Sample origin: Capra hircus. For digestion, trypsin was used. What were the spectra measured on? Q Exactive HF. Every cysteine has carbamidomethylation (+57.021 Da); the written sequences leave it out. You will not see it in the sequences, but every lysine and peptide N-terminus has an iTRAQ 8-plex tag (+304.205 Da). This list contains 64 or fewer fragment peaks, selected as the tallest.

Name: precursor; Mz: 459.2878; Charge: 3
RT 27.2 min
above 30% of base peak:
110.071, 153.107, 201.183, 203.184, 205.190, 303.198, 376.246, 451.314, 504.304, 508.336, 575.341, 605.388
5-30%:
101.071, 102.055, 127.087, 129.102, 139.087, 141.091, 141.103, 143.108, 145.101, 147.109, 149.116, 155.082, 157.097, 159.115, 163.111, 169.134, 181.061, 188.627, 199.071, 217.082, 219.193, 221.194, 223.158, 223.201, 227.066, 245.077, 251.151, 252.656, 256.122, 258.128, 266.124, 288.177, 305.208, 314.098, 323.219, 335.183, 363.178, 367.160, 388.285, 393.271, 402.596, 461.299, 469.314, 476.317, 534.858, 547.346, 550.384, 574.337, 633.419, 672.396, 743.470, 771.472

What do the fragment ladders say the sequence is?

The precursor ion (m/z 459.2878, charge 3+) has a neutral mass of 1374.842 Da.

Reading the y ions from the C-terminus, with water plus a proton (19.018) as the start:
y1 451.314: +432.296 = K(+304.21)
y2 508.336: +57.022 = G
y3 605.388: +97.052 = P
Beyond the last y ion, up to the whole peptide (MH+): 770.46 = an unread stretch

b ions: N-terminus first, starting mass one proton (1.007):
b1 376.246: +375.239 = A with the terminal +304.21
b2 504.304: +128.058 = Q
b3 575.341: +71.037 = A
b4 672.396: +97.055 = P

Between the cleavages of b 672.396 and y 605.388, by the precursor mass: 99.07 = V

The peptide in the match is AQAPVPGK, at 1374.844 Da by calculation.

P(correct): 99%
Ions assigned:
- 575.341: b3+
- 504.304: b2+
- 508.336: y2+
- 376.246: b1+
- 605.388: y3+
- 451.314: y1+
- 303.198: y3++
- 305.208: tag ion
- 547.346: a3+
- 101.071: Imm-Q
- 672.396: b4+